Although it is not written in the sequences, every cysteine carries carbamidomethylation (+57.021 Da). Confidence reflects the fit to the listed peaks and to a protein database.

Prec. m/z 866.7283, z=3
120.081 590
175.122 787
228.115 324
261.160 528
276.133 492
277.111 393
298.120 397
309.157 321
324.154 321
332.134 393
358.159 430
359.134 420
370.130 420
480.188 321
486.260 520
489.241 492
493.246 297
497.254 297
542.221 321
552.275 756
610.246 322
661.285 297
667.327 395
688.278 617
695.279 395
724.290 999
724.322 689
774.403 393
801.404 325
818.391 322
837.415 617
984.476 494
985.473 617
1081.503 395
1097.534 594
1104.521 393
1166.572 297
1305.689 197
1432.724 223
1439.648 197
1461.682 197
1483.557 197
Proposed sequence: LFEYGGFPPESNYLFLGDYVDR
Probability: 90%
PTMs: none | Chemical formula: C124H168N26O36 | Intensity explained: 28% | Bond coverage: 7 of 21 | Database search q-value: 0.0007 | Observed mass: 2597.163 Da | Residues the ladder does not order: L1-F2, E3-E10, S11-L14, G17-D18, Y19-D21
Peak assignments:
imm F 120.081
y1 175.122
b2 261.160
internal-PPE 324.154
y4 552.275
y6 724.322
y7 837.415
y8 984.476
y12 1461.682

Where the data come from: The biological material was derived from Homo sapiens. Recorded for this sample: strain: 201B7 induced pluripotent stem cell line (passage 32); material: cell lysate tryptic digest. Digestion of the proteins employed trypsin. For these measurements the instrument was TripleTOF 5600.